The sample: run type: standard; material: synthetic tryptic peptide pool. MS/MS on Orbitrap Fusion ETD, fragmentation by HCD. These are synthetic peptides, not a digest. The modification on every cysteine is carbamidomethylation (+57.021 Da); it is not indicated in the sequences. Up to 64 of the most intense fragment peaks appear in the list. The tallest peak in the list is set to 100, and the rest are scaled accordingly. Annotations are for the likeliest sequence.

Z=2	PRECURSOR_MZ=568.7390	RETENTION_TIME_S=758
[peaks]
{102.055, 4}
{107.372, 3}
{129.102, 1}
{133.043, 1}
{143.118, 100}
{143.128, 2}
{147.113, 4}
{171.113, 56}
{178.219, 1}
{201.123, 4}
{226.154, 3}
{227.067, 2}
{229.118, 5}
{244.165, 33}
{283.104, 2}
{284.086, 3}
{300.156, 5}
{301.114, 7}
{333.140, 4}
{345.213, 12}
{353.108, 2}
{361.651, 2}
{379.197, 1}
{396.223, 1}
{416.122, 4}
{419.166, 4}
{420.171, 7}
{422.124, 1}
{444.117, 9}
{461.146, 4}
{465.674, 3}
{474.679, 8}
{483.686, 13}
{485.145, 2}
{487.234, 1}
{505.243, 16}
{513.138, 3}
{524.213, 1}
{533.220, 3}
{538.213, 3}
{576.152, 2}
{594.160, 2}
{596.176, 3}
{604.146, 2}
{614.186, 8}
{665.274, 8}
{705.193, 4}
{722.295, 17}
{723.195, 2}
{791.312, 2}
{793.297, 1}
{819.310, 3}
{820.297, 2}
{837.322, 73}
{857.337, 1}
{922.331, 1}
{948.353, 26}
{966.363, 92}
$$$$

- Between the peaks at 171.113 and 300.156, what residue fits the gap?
  gap=129.043; residue=glutamate (E); residue mass=129.043

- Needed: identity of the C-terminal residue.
  Lysine, symbol K.

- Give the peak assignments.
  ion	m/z
imm(E)	102.055
y1-H2O	129.102
imm(C(cam))	133.043
a2	143.118
y1	147.113
b2	171.113
internal-VE-CO	201.123
y2-H2O	226.154
internal-VE	229.118
y2	244.165
b3	300.156
y5++	333.140
y3	345.213
y6++	361.651
y7++	419.166
y8-H2O++	474.679
y8++	483.686
y4-H2O	487.234
y4	505.243
y9-H2O++	524.213
y9++	533.220
y5	665.274
y6	722.295
y7-H2O	819.310
y7-NH3	820.297
y7	837.322
y8-H2O	948.353
y8	966.363

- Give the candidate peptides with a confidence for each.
  AVEN(deam)GCCTPK 99%